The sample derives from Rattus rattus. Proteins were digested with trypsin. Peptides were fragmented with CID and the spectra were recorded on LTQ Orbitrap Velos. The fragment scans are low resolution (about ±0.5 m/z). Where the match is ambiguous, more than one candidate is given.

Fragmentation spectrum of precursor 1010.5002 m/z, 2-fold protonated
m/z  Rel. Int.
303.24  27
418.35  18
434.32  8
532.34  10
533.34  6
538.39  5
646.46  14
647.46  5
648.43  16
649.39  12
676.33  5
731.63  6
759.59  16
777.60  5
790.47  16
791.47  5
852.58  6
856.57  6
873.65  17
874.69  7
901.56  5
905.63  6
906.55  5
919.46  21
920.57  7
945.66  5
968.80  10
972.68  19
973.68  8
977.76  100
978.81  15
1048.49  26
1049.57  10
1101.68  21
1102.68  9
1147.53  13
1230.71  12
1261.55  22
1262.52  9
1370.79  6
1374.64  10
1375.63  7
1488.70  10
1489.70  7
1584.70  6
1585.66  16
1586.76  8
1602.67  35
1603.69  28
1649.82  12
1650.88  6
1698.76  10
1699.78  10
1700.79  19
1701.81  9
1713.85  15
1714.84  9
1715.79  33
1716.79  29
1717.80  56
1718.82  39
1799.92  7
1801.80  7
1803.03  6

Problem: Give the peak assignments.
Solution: 303.24 is y2 +QR | 676.33 is y6 | 790.47 is y7 +N | 919.46 is y8 +E | 1048.49 is y9 +E | 1147.53 is y10 +V | 1261.55 is y11 +N | 1374.64 is y12 +L | 1488.70 is y13 +N | 1602.67 is y14 +N | 532.34 is b2 +[iTRAQ8plex]-IN | 646.46 is b3 +N | 759.59 is b4 +L | 873.65 is b5 +N | 972.68 is b6 +V | 1101.68 is b7 +E | 1230.71 is b8 +E | 1717.80 is b13 | 901.56 is y8-H2O | 1584.70 is y14-H2O | 856.57 is b5-NH3 | 1700.79 is b13-NH3 | 731.63 is a4 | 418.35 is b1 or y3 | 647.46 is b3 isotope | 791.47 is y7 isotope | 874.69 is b5 isotope | 920.57 is y8 isotope | 973.68 is b6 isotope | 1049.57 is y9 isotope | 1102.68 is b7 isotope | 1262.52 is y11 isotope | 1375.63 is y12 isotope | 1489.70 is y13 isotope | 1603.69 is y14 isotope | 1701.81 is b13-NH3 isotope | 1718.82 is b13 isotope

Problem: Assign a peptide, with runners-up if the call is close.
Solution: [iTRAQ8plex]-INNLNVEENSNGDQR, probability 0.99

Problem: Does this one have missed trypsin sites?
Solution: Zero missed sites.

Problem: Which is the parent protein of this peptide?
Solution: Melanoma-associated antigen D1 (Maged1, Q9ES73, Rattus norvegicus), residues 249 to 263.

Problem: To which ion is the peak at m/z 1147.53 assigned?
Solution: m/z 1147.53 = y10; the last 10 residues (VEENSNGDQR), charge 1+.